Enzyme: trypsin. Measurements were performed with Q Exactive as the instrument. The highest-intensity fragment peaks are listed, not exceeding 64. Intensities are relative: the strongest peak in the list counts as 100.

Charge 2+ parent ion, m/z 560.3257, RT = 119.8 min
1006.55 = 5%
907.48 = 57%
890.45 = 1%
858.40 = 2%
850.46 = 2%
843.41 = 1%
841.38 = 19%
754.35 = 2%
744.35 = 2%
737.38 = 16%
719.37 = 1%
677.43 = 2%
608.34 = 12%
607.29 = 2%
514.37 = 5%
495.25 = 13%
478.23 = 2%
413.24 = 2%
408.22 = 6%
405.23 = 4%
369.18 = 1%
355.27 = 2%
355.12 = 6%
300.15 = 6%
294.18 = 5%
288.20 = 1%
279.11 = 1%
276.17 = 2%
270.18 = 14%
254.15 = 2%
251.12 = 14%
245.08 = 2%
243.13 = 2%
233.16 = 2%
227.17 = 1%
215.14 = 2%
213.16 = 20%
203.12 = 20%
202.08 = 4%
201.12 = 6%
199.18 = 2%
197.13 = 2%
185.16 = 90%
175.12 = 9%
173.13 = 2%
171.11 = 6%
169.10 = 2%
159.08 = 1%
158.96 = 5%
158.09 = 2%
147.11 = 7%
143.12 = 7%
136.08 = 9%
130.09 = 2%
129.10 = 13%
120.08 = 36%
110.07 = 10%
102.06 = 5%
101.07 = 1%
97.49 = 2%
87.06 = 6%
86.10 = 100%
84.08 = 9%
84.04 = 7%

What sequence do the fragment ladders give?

Precursor m/z = 560.3257, charge = 2+, neutral mass = 1118.637 Da.

We read the y series from the C-terminus, starting from water plus a proton (19.018):
y1 147.11: +128.09 = K
y2 294.18: +147.07 = F
y3 408.22: +114.04 = N
y4 495.25: +87.03 = S
y5 608.34: +113.09 = L/I
y6 737.38: +129.04 = E
y7 850.46: +113.08 = L/I
y8 907.48: +57.02 = G
y9 1006.55: +99.07 = V
Interval from the last y ion to the full peptide (MH+): 113.09 = L/I

The b series is read from the N-terminus and starts from a proton (1.007):
b2 213.16: +212.15 = a mass that would fit L/I + V
b3 270.18: +57.02 = G

LVGLELSNFK, calculated mass 1118.634 Da, is the peptide that was matched. The steps do not tell L from I, so the letters chosen there are not shown by the ladders.

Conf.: secure
What each peak is: imm L/I at 86.10, a2+ at 185.16, y8+ at 907.48, imm F at 120.08, b2+ at 213.16, y6+ at 737.38, b3+ at 270.18, y4+ at 495.25, y1-H2O+ at 129.10, y5+ at 608.34, imm K-NH3 at 84.08, y1+ at 147.11, imm E-H2O at 84.04, internal-GL-CO at 143.12, internal-GL at 171.11, imm N at 87.06, internal-GLE at 300.15, internal-LS at 201.12, y3+ at 408.22, y9+ at 1006.55, imm E at 102.06, y2+ at 294.18, internal-SN at 202.08, y7+ at 850.46, internal-LE-CO at 215.14, internal-LE at 243.13, y1-NH3+ at 130.09, y4-NH3+ at 478.23, internal-GLEL at 413.24, internal-LS-CO at 173.13, y8-NH3+ at 890.45, y6-H2O+ at 719.37